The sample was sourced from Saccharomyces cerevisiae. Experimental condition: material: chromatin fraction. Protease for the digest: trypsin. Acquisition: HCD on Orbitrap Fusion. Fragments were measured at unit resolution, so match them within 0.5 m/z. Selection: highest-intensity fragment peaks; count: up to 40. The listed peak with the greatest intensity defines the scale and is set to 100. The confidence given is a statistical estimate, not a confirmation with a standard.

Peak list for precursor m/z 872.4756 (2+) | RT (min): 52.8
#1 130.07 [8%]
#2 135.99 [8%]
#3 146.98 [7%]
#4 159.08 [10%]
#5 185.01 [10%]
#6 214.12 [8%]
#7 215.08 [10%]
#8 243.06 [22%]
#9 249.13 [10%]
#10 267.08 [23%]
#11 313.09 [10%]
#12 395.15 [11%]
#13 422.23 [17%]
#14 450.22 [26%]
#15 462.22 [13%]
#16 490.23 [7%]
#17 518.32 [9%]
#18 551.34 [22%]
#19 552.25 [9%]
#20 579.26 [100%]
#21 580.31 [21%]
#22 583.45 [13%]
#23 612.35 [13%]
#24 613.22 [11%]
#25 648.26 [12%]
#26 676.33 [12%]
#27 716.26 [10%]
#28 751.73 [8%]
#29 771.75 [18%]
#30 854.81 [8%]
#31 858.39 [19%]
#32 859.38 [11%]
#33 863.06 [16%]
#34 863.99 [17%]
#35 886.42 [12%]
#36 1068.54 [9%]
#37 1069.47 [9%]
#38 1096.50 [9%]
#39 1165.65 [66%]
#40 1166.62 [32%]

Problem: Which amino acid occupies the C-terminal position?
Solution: K (lysine).

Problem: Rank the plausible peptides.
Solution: ALQHEPPLPIWSLDK, 0.99

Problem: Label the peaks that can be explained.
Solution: y1-NH3 = 130.07 | y1 = 146.98 | imm(W) = 159.08 | b2 = 185.01 | b3 = 313.09 | a4 = 422.23 | b4 = 450.22 | y4 = 462.22 | a5 = 551.34 | b5 = 579.26 | b5 M+1 = 580.31 | y10++ = 583.45 | y5 = 648.26 | b6 = 676.33 | y12++ = 716.26 | y7 = 858.39 | y7 M+1 = 859.38 | b8 = 886.42 | y9 = 1068.54 | b10 = 1096.50 | y10 = 1165.65 | y10 M+1 = 1166.62

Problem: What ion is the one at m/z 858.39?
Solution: Peak at m/z 858.39, assigned y7: the last 7 residues (PIWSLDK), charge 1+.

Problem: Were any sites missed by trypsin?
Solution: None.

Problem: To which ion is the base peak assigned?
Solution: The identity of the m/z 579.26 peak is b5: the first 5 residues (ALQHE), charge 1+.